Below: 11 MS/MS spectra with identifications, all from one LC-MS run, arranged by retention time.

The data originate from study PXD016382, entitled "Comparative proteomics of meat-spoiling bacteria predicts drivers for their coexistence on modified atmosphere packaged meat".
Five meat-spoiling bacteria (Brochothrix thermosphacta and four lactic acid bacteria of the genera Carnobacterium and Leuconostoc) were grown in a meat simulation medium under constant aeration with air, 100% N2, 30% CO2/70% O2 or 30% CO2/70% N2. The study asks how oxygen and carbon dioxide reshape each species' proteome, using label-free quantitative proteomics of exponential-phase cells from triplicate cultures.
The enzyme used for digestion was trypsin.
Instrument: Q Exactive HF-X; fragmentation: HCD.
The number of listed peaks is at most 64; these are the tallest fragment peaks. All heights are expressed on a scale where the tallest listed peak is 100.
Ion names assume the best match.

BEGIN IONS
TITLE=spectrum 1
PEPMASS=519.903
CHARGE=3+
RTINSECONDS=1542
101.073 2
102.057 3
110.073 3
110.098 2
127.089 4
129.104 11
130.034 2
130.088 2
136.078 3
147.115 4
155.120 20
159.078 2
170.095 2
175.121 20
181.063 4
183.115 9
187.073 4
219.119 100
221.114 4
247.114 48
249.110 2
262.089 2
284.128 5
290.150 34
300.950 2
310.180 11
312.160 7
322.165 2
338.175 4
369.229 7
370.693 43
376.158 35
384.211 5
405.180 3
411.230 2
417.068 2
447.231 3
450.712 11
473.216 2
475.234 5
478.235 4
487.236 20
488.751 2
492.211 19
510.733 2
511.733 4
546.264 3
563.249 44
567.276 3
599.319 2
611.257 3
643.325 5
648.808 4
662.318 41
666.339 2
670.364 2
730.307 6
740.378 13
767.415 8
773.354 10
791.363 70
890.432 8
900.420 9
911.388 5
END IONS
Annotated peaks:
175.121,y1 +R
369.229,y3 +PP
599.319,y5 +TE
670.364,y6 +A
767.415,y7 +P
384.211,y7^2+
567.276,y10^2+ +DNH
648.808,y11^2+ +Y
262.089,b2 +NM[Oxidation]
102.057,Imm-E
110.073,Imm-H
136.078,Imm-Y
Proposed sequence: NM[Oxidation]YDNHPATEPPR, probability 0.90
Modified residues: oxidation on M2
Explained intensity: 8%
Cleavages seen: 7 of 12
Probable second peptide in the scan: M[Oxidation]VEVASDDR (2+, m/z 519.24): b2 247.114, y2 290.150, b3 376.158, y3 405.180, y4 492.211, b5 546.264, y5 563.249, y6 662.318, y7 791.363, y8 890.432

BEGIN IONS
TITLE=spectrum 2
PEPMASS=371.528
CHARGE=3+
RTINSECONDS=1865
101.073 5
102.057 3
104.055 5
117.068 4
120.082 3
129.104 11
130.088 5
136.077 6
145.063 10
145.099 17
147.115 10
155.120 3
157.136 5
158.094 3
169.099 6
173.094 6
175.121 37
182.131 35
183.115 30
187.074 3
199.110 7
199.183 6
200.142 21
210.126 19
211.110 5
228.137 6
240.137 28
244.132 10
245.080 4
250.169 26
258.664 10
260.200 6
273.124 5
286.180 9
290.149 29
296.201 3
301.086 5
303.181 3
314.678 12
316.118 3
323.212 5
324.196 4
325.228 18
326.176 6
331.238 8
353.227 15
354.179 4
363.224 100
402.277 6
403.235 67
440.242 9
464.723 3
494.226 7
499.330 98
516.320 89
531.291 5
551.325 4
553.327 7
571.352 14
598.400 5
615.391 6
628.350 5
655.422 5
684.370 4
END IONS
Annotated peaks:
175.121,y1 +R
303.181,y2 +Q
440.242,y3 +H
553.327,y4 +I
684.370,y5 +M
464.723,y7^2+ +DE
158.094,y1-NH3
157.136,a2
101.073,Imm-Q
102.057,Imm-E
104.055,Imm-M
Proposed sequence: LADEMIHQR, probability 0.90
Modified residues: none
Explained intensity: 9%
Cleavages seen: 6 of 8
Probable second peptide in the scan: SGVPAAIK (2+, m/z 371.73): b2 145.063, y1 147.115, b3 244.132, y2 260.200, y3 331.238, y4 402.277, y5 499.330, y6 598.400, y7 655.422

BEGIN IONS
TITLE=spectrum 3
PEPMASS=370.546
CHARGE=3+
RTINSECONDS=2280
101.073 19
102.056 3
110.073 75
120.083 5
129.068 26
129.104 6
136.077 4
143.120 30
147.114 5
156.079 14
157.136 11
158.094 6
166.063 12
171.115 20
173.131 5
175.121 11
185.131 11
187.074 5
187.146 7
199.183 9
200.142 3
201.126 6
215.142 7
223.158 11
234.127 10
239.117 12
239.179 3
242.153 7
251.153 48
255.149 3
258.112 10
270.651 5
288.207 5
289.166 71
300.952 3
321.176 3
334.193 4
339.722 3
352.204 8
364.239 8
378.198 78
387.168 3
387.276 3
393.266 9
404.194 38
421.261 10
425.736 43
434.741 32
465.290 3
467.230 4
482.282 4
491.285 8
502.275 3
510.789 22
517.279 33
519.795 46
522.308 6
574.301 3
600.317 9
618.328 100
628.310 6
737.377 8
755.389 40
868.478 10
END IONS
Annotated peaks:
175.121,y1 +R
289.166,y3 +GG
404.194,y4 +D
517.279,y5 +I
618.328,y6 +T
755.389,y7 +H
378.198,y7^2+
868.478,y8 +L
434.741,y8^2+
491.285,y9^2+ +I
519.795,y10^2+ +G
129.068,b2 +AG
242.153,b3 +I
158.094,y1-NH3
387.168,y4-NH3
600.317,y6-H2O
737.377,y7-H2O
425.736,y8-H2O^2+
482.282,y9-H2O^2+
510.789,y10-H2O^2+
101.073,a2
143.120,int(GI-CO)
171.115,int(GI)
187.146,int(TI-CO)
215.142,int(TI)
223.158,int(LH-CO)
239.117,int(HT)
251.153,int(LH)
334.193,int(LHT-H2O)
352.204,int(LHT)
364.239,int(ILH)
421.261,int(GILH)
465.290,int(ILHT)
467.230,int(HTID)
110.073,Imm-H
Proposed sequence: AGILHTIDGGR, probability 0.99
Modified residues: none
Explained intensity: 83%
Cleavages seen: 9 of 10

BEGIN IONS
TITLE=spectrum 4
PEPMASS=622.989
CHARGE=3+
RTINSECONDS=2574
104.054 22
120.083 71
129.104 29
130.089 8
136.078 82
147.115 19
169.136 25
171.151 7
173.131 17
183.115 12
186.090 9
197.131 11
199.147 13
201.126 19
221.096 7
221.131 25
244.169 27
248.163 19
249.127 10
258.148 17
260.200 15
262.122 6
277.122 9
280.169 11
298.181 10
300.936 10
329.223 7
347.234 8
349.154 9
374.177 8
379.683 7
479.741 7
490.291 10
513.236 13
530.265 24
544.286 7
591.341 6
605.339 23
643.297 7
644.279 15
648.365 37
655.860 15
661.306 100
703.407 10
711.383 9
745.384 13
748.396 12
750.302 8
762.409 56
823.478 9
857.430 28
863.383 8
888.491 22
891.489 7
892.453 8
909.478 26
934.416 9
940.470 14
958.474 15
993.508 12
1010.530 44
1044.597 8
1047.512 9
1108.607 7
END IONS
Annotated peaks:
147.115,y1 +K
260.200,y2 +L
490.291,y4 +TE
591.341,y5 +T
648.365,y6 +G
762.409,y7 +N
909.478,y8 +F
1010.530,y9 +T
530.265,b5
661.306,b6 +M
379.683,b7^2+ +P
857.430,b8 +V
958.474,b9 +T
479.741,b9^2+
129.104,y1-H2O
130.089,y1-NH3
745.384,y7-NH3
892.453,y8-NH3
993.508,y9-NH3
183.115,b2-NH3
513.236,b5-NH3
643.297,b6-H2O
644.279,b6-NH3
940.470,b9-H2O
169.136,int(PV-CO)
173.131,int(VT-CO)
197.131,int(PV)
201.126,int(VT)
221.131,int(TF-CO)
249.127,int(TF)
262.122,int(FN)
280.169,int(PVT-H2O)
298.181,int(PVT)
104.054,Imm-M
120.083,Imm-F
Proposed sequence: KASENMPVTFNGTTELK, probability 0.99
Modified residues: none
Explained intensity: 66%
Cleavages seen: 11 of 16

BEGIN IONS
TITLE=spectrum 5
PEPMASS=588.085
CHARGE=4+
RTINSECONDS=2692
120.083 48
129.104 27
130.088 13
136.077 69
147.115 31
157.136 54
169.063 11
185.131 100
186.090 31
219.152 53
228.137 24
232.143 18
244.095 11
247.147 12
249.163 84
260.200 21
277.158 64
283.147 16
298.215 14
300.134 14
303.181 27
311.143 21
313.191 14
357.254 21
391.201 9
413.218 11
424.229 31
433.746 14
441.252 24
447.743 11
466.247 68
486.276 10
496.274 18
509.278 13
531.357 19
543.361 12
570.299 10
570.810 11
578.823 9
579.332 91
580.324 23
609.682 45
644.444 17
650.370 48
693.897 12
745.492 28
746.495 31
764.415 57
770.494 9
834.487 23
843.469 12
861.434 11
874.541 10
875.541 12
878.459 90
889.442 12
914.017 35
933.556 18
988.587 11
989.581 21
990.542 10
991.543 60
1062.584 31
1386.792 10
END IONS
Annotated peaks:
147.115,y1 +K
260.200,y2 +L
357.254,y3 +P
834.487,y7
933.556,y8 +V
1386.792,y12
693.897,y12^2+
914.017,y16^2+
609.682,y16^3+
277.158,b2 +IY
424.229,b3 +F
129.104,y1-H2O
130.088,y1-NH3
249.163,a2
313.191,int(PSK)
441.252,int(PSKQ)
120.083,Imm-F
136.077,Imm-Y
Proposed sequence: IYFVPSKQPDQIVTM[Oxidation]TKPLK, probability 0.90
Modified residues: oxidation on M15
Explained intensity: 33%
Cleavages seen: 9 of 19
Probable second peptide in the scan: ANNETISAIIK (2+, m/z 587.34): b2 186.090, b3 300.134, y5 531.357, y6 644.444, y7 745.492, y8 874.541, y9 988.587

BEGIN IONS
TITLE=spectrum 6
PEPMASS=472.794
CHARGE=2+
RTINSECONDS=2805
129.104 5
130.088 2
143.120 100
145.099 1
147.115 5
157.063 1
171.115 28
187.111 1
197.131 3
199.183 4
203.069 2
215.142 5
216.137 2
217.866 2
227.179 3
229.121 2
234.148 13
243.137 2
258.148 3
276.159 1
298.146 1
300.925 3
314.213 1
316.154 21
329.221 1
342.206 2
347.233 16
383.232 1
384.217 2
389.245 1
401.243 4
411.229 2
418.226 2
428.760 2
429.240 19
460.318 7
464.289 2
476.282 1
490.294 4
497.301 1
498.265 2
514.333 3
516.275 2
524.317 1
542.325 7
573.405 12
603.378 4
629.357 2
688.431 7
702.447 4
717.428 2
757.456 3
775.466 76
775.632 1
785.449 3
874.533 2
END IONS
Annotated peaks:
147.115,y1 +K
276.159,y2 +E
389.245,y3 +L
490.294,y4 +T
603.378,y5 +L
702.447,y6 +V
243.137,b2 +EI
342.206,b3 +V
129.104,y1-H2O
130.088,y1-NH3
258.148,y2-H2O
215.142,a2
314.213,a3
Proposed sequence: EIVLTLEK, probability 0.90
Modified residues: none
Explained intensity: 9%
Cleavages seen: 6 of 7
Probable second peptide in the scan: AVSDLLLSK (2+, m/z 473.29): b2 171.115, y2 234.148, y3 347.233, y4 460.318, y5 573.405, y6 688.431, y7 775.466, y8 874.533

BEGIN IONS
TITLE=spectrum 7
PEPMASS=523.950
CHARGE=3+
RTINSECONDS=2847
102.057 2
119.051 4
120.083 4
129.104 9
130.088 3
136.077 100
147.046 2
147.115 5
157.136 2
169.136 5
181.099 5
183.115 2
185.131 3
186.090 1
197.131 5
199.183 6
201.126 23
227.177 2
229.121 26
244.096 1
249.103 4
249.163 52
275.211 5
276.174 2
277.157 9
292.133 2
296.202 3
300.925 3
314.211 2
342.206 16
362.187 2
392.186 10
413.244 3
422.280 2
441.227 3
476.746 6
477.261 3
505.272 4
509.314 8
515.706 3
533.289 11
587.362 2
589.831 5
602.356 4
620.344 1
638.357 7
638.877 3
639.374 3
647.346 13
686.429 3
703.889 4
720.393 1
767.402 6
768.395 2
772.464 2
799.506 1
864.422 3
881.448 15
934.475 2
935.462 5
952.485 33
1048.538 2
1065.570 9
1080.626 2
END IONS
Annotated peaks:
147.115,y1 +K
275.211,y2 +K
422.280,y3 +F
509.314,y4 +S
638.357,y5 +E
767.402,y6 +E
881.448,y7 +N
441.227,y7^2+
952.485,y8 +A
476.746,y8^2+
1065.570,y9 +I
533.289,y9^2+
589.831,y10^2+ +L
647.346,y11^2+ +D
703.889,y12^2+ +L
277.157,b2 +YL
392.186,b3 +D
505.272,b4 +L
129.104,y1-H2O
130.088,y1-NH3
620.344,y5-H2O
864.422,y7-NH3
934.475,y8-H2O
935.462,y8-NH3
1048.538,y9-NH3
249.163,a2
157.136,int(IA-CO)
185.131,int(IA)
186.090,int(AN)
199.183,int(LI-CO)
201.126,int(LD-CO)
227.177,int(LI)
229.121,int(LD)
244.096,int(NE)
276.174,int(FK)
342.206,int(LDL)
413.244,int(DLIA)
102.057,Imm-E
120.083,Imm-F
136.077,Imm-Y
Proposed sequence: YLDLIANEESFKK, probability 0.99
Modified residues: none
Explained intensity: 87%
Cleavages seen: 12 of 12

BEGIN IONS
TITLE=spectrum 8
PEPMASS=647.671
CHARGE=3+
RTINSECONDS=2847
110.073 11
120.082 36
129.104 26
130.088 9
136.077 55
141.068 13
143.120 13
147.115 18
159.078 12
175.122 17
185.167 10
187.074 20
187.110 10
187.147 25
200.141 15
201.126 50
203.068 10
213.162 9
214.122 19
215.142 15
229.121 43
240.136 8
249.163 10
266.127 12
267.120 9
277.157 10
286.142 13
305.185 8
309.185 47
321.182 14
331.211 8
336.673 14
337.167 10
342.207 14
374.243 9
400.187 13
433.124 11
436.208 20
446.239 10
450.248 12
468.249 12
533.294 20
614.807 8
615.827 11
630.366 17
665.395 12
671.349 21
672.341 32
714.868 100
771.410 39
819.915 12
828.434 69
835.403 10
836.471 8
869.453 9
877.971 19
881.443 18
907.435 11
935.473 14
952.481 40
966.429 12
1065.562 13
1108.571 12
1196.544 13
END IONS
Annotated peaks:
147.115,y1 +K
305.185,y3 +GT
468.249,y4 +Y
614.807,y11^2+
671.349,y12^2+ +I
714.868,y13^2+ +S
771.410,y14^2+ +I
828.434,y15^2+ +N
877.971,y16^2+ +V
935.473,y17^2+ +D
187.074,b2 +AD
286.142,b3 +V
400.187,b4 +N
129.104,y1-H2O
130.088,y1-NH3
819.915,y15-NH3^2+
869.453,y16-NH3^2+
159.078,a2
120.082,Imm-F
136.077,Imm-Y
Proposed sequence: ADVNISIRPFGSSEYGTK, probability 0.99
Modified residues: none
Explained intensity: 42%
Cleavages seen: 10 of 17

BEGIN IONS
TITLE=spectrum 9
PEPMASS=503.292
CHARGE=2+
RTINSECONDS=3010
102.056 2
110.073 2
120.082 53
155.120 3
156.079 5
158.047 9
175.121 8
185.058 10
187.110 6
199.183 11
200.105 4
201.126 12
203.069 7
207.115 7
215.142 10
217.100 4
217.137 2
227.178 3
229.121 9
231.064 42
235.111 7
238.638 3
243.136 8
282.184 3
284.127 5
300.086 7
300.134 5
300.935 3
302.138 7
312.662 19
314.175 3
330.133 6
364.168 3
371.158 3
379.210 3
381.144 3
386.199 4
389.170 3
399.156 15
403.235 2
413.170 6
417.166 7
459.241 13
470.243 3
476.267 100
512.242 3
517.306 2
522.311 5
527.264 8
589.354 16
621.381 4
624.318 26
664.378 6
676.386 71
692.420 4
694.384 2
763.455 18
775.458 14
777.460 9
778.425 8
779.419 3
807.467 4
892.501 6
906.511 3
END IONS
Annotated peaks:
517.306,y4
664.378,y5 +F
777.460,y6 +L
906.511,y7 +E
229.121,b2 +VE
201.126,a2
102.056,Imm-E
120.082,Imm-F
Proposed sequence: VELFEQLK, probability 0.90
Modified residues: none
Explained intensity: 15%
Cleavages seen: 4 of 7

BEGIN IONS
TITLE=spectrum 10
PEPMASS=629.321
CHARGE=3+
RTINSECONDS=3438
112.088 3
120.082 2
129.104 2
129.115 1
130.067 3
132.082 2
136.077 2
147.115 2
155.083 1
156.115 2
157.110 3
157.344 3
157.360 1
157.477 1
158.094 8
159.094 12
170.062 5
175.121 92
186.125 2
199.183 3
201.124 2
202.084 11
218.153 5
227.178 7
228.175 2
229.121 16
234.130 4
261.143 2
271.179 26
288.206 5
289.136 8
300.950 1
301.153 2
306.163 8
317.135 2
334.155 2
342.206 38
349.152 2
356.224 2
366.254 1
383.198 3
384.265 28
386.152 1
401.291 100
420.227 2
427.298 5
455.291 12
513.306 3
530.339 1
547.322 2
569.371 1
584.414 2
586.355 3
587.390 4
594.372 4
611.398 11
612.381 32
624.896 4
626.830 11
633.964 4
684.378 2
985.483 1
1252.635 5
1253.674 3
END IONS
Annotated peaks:
147.115,y1 +K
218.153,y2 +A
547.322,y5 +SLE
684.378,y6 +H
985.483,y8 +DW
1252.635,y11 +PGL
626.830,y11^2+
334.155,b2 +WF
129.104,y1-H2O
201.124,y2-NH3
306.163,a2
120.082,Imm-F
159.094,Imm-W
Proposed sequence: WFSNVPGLDWHSLEAK, probability 0.90
Modified residues: none
Explained intensity: 11%
Cleavages seen: 7 of 15

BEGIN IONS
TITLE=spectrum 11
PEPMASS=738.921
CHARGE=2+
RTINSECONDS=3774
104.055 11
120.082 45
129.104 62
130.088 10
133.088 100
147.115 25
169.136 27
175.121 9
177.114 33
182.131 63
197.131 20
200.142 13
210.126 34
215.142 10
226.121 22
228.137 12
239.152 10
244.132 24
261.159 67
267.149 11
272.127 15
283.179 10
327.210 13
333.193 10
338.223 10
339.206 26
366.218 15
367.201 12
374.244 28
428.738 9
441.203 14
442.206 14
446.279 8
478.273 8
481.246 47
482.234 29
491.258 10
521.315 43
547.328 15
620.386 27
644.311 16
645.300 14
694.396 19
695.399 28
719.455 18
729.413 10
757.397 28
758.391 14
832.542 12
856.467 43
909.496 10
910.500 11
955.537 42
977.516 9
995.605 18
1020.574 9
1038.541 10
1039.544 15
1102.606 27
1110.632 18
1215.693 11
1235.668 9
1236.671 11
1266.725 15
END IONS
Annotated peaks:
147.115,y1 +K
261.159,y2 +N
374.244,y3 +L
521.315,y4 +F
620.386,y5 +V
719.455,y6 +V
832.542,y7 +L
995.605,y8 +Y
1110.632,y9 +D
1266.725,y11 +GV
367.201,b4
482.234,b5 +D
645.300,b6 +Y
129.104,y1-H2O
130.088,y1-NH3
244.132,y2-NH3
339.206,a4
272.127,int(GVD)
491.258,int(VDYL)
120.082,Imm-F
Proposed sequence: [Gln->pyro-Glu]-QVGVDYLVVFLNK, probability 0.99
Modified residues: cyclisation to pyroglutamate on the N-terminus
Explained intensity: 37%
Cleavages seen: 10 of 12